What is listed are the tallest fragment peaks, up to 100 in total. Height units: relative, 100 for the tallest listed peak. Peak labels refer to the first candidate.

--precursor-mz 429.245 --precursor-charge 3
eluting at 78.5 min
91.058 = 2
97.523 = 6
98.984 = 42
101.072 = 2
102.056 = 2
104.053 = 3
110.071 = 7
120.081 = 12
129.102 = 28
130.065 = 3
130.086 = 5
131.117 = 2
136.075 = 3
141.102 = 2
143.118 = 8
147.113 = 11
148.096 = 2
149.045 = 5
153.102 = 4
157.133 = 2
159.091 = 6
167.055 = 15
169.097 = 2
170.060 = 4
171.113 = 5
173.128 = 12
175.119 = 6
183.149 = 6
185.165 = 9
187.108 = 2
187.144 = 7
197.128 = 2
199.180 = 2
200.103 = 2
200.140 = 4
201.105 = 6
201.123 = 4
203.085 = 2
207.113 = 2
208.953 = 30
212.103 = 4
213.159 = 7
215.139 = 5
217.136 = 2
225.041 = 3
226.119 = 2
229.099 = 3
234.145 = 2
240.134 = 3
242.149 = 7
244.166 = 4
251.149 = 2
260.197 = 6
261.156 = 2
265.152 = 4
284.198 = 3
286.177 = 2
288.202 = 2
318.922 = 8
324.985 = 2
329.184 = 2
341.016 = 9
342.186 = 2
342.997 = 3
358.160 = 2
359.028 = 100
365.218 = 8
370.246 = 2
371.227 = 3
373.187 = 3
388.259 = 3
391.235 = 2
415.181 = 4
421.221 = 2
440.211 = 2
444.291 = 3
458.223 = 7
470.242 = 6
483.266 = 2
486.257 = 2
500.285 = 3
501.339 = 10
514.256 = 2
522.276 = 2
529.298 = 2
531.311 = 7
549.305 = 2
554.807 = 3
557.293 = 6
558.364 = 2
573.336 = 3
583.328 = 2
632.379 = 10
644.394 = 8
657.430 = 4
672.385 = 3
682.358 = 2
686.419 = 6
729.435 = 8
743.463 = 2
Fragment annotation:
| m/z | ion |
|---|---|
| 147.113 | y1 +K |
| 260.197 | y2 +I |
| 388.259 | y3 +Q |
| 501.339 | y4 +L |
| 632.379 | y5 +M |
| 729.435 | y6 +P |
| 365.218 | y6++ |
| 200.140 | b2 +AK |
| 329.184 | b3 +E |
| 458.223 | b4 +E |
| 557.293 | b5 +V |
| 129.102 | y1-H2O |
| 130.086 | y1-NH3 |
| 370.246 | y3-H2O |
| 371.227 | y3-NH3 |
| 440.211 | b4-H2O |
| 529.298 | a5 |
| 101.072 | immonium Q |
| 102.056 | immonium E |
| 104.053 | immonium M |
Likeliest peptide: AKEEVPMLQIK
Match confidence: highly likely
Mods: none
Molecular formula: C57H100N14O17S
Monoisotopic mass: 1284.7112 Da

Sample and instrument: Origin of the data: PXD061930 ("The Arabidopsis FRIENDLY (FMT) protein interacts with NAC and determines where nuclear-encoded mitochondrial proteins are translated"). The sample analysed here came from Arabidopsis thaliana. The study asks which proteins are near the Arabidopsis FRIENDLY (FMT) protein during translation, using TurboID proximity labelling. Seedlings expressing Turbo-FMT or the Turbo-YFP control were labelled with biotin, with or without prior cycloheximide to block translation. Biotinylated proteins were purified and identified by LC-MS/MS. Conditions of this sample: material: seedlings; time: 8 days growth, 6 h biotin labelling; medium: liquid medium; extract: streptavidin-purified biotinylated proteins, on-bead trypsin digest. The protein sample was treated with trypsin for digestion. Acquired on Q Exactive Plus.